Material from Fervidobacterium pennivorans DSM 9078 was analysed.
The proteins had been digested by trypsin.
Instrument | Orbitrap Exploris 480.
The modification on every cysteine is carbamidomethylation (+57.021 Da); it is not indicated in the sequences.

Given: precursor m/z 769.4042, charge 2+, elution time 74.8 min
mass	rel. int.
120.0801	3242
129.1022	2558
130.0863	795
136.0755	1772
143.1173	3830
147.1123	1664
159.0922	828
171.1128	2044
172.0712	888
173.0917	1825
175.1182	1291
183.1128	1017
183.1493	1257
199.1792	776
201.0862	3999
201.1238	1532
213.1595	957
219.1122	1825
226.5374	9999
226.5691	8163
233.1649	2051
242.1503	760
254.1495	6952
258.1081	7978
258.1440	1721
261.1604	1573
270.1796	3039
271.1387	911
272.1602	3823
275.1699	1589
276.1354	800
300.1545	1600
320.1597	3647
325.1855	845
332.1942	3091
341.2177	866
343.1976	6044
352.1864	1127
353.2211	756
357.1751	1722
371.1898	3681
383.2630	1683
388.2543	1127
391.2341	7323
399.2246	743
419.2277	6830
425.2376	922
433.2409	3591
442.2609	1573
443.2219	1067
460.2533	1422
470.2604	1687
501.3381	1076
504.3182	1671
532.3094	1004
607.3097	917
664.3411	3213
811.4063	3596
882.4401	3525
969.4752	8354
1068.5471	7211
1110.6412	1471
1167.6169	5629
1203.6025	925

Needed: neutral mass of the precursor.
1536.794 Da = 2 × (m/z − 1.00728).

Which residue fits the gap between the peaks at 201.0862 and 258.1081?
Observed 57.0219, residue mass 57.0215, matched to glycine (G).

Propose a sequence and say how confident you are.
#1 AEGIVVSAFGFQGQK (99%)

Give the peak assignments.
  147.1123 y1+
  275.1699 y2+
  332.1942 y3+
  460.2533 y4+
  607.3097 y5+
  664.3411 y6+
  811.4063 y7+
  882.4401 y8+
  969.4752 y9+
  1068.5471 y10+
  1167.6169 y11+
  201.0862 b2+
  258.1081 b3+
  371.1898 b4+
  470.2604 b5+
  129.1022 y1-H2O+
  130.0863 y1-NH3+
  258.1440 y2-NH3+
  443.2219 y4-NH3+
  173.0917 a2+
  343.1976 a4+
  442.2609 a5+
  270.1796 internal-GIV
  276.1354 internal-AFG
  300.1545 internal-EGI
  399.2246 internal-EGIV
  120.0801 immonium F

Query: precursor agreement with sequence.
The m/z should be 769.4041 in theory, so the error is +0.1 ppm.

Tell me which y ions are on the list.
y1, y2, y3, y4, y5, y6, y7, y8, y9, y10 and y11.

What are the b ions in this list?
b2, b3, b4 and b5.